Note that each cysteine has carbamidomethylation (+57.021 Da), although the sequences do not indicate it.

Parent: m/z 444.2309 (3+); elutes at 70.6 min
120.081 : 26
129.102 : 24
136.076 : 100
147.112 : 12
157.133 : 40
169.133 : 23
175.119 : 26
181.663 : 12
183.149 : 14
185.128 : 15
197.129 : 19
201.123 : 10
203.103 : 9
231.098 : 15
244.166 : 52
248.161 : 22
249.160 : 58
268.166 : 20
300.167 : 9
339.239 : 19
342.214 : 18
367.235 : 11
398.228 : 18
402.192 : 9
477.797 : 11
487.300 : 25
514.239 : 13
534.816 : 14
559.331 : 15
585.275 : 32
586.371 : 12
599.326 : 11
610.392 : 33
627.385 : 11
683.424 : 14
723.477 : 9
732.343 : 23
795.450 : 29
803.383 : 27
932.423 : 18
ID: ALLTEAFASHDR
How sure: 0.99
PTMs: none; Precursor mass error: +2.4 ppm; Backbone bonds with an ion: 7 of 11; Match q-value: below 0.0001; Organism: Mycobacterium tuberculosis; Residues whose order the peaks leave open: A1-L2, L3-T4, S9-D11
Peak assignments:
157.133	a2
585.275	y5
803.383	y7
120.081	immonium F
175.119	y1
732.343	y6
932.423	y8
185.128	b2
514.239	y4
402.192	y7^2

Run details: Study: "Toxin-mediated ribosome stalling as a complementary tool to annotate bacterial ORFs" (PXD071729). The sample originates from Mycobacterium tuberculosis H37Rv. Peptides were generated by digestion with trypsin. Spectra from Orbitrap Eclipse.